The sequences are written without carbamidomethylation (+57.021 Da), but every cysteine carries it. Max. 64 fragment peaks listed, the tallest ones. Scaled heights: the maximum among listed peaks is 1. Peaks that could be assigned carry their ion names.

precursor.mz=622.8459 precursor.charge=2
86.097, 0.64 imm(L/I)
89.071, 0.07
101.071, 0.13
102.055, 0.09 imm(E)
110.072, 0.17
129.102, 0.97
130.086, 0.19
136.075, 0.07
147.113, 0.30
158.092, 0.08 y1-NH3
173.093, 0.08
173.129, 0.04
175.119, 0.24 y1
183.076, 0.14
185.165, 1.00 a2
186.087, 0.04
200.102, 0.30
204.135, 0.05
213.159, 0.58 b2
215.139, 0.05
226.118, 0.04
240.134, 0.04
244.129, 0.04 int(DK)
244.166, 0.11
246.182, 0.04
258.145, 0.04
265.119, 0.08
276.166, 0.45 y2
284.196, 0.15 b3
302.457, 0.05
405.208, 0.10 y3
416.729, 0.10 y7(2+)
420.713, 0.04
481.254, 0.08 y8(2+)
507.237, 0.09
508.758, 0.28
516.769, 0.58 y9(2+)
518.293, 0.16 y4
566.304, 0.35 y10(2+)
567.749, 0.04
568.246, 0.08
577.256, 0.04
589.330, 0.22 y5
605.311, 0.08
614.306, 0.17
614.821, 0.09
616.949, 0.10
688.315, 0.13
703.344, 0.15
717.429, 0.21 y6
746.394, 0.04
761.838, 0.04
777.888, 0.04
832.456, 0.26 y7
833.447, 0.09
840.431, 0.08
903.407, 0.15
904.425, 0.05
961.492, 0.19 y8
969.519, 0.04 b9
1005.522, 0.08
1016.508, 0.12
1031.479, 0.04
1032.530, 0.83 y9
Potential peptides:
1) IVAEDKAIETR: 0.99
PTMs: none | Elemental formula: C53H93N15O19 | Calculated mass: 1243.6772 Da | Precursor mass error: +0.0 ppm | Matched intensity: 56% | Order not fixed by the main ion series: none

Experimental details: Material from Nasonia vitripennis was analysed. Digestion was done with trypsin. The peptides were measured on Q Exactive HF.